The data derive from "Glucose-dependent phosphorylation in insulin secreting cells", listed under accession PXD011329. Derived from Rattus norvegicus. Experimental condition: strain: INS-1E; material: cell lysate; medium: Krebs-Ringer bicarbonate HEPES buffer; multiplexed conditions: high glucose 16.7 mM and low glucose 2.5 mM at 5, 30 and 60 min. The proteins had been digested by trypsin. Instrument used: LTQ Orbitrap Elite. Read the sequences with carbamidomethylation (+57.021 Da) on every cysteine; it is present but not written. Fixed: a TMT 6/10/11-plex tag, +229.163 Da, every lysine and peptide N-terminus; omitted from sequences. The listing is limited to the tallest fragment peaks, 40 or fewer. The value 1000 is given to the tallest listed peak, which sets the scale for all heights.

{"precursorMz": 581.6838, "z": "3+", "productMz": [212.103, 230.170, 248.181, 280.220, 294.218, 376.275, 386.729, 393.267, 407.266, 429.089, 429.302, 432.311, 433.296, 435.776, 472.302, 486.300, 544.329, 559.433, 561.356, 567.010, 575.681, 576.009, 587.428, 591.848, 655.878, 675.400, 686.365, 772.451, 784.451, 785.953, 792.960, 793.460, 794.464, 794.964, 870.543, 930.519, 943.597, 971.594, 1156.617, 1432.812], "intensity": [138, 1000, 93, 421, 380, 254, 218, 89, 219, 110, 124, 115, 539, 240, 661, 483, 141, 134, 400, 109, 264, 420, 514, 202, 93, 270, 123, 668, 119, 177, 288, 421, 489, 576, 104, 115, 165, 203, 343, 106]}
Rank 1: KPEGTPNQGK (99%)
Molecular formula: C68[13C]12H134N17[15N]3O22 | Precursor mass error: +0.0 ppm | Protein: Ribosome-binding protein 1 (Rrbp1, F1M853) | Protein positions: 421-430 | Taxon: Rattus norvegicus | Measured neutral mass: 1742.030 Da | Stretches of unproven order: P2-E3
What each peak is: {"376.275": "y1", "433.296": "y2", "561.356": "y3", "675.400": "y4", "772.451": "y5", "386.729": "y5 2+", "930.519": "y7", "1156.617": "y9", "587.428": "b1", "294.218": "b1 2+", "407.266": "b3 2+", "870.543": "b4", "435.776": "b4 2+", "971.594": "b5", "486.300": "b5 2+", "591.848": "b7 2+", "655.878": "b8 2+", "544.329": "y3-NH3", "559.433": "a1", "943.597": "a5", "575.681": "precursor-H2O 3+", "576.009": "precursor-NH3 3+", "212.103": "internal PN", "230.170": "cleaved tag"}